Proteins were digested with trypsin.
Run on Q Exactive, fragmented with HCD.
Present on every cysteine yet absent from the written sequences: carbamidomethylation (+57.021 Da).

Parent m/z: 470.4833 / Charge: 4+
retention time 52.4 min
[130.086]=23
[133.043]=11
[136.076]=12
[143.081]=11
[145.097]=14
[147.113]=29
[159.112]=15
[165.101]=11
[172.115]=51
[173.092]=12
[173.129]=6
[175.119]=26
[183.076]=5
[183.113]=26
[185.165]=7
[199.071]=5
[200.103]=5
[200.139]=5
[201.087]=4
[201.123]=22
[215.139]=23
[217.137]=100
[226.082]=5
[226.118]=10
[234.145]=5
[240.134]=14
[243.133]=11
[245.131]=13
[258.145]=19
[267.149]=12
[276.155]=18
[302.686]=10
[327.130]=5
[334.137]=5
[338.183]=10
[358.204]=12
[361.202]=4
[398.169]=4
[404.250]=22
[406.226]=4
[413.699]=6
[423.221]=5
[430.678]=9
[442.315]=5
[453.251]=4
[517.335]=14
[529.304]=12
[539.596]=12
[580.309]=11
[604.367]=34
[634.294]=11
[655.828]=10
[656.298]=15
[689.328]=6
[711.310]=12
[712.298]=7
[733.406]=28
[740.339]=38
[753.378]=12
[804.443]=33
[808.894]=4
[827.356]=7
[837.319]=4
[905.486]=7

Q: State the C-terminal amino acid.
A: Lysine (K)

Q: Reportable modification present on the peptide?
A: No, nothing to report.

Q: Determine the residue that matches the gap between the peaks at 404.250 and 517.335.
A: The spacing of 113.085 matches leucine or isoleucine (L/I), whose residue mass is 113.084.

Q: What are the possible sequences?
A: MLENKDNETAESIKEK (firm)

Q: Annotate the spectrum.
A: 147.11 is y_1; 276.16 is y_2; 404.25 is y_3; 517.34 is y_4; 604.37 is y_5; 302.69 is y_5 2+; 733.41 is y_6; 804.44 is y_7; 905.49 is y_8; 453.25 is y_8 2+; 753.38 is y_13 2+; 245.13 is b_2; 130.09 is y_1-NH3; 258.15 is y_2-H2O; 358.20 is y_6-H2O 2+; 808.89 is y_14-H2O 2+; 217.14 is a_2; 145.10 is internal TA-CO; 173.09 is internal TA; 173.13 is internal SI-CO; 183.08 is internal AE-H2O; 183.11 is internal SI-H2O; 201.09 is internal AE; 201.12 is internal SI; 215.14 is internal LE-CO; 243.13 is internal LE

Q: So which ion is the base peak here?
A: Ion: a_2. m/z: 217.137. Corresponds to the first 2 residues (ML), charge 1+, minus CO.

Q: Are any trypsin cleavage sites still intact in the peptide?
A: 2 found, after K5 and K14.